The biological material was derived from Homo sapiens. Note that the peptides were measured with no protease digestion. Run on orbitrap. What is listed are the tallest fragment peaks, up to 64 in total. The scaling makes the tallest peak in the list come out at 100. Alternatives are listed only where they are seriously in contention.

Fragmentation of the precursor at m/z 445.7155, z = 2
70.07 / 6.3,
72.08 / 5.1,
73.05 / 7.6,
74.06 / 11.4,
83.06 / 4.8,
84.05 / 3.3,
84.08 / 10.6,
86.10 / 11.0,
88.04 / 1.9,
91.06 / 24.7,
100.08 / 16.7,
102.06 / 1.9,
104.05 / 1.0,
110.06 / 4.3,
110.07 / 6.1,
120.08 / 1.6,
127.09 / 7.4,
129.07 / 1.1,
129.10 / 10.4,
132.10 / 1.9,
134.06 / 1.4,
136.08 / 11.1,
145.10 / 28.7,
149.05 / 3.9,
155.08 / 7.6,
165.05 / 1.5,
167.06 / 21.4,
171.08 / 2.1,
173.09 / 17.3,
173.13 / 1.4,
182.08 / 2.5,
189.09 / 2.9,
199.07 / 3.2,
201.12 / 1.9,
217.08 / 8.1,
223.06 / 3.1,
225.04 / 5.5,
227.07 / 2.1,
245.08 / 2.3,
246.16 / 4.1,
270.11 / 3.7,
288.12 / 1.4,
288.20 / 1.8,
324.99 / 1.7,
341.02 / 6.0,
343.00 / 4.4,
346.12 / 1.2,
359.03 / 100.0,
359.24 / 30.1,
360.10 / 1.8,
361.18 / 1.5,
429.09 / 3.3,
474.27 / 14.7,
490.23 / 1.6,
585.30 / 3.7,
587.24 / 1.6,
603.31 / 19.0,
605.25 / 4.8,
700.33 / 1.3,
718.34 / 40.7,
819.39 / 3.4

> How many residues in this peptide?
Residue count: 8.

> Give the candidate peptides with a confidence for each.
ATDEDARL (prob. 98%)

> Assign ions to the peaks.
y(1) +L (132.10) | y(2) +R (288.20) | y(3) +A (359.24) | y(4) +D (474.27) | y(5) +E (603.31) | y(6) +D (718.34) | y(7) +T (819.39) | b(2) +AT (173.09) | b(3) +D (288.12) | y(5)-H2O (585.30) | y(6)-H2O (700.33) | b(2)-H2O (155.08) | b(3)-H2O (270.11) | a(2) (145.10) | TDE internal (346.12) | DED internal (360.10) | immonium T (74.06) | immonium E-H2O (84.05) | immonium L/I (86.10) | immonium D (88.04) | immonium E (102.06)

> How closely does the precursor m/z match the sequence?
theoretical_mz=445.7143; error=+2.6 ppm.

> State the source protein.
RNA-binding protein 12 (RBM12, Q9NTZ6), residues 48 to 55.

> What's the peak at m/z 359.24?
The peak at m/z 359.24 is y(3): the last 3 residues (ARL), charge 1+.

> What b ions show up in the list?
b2 and b3.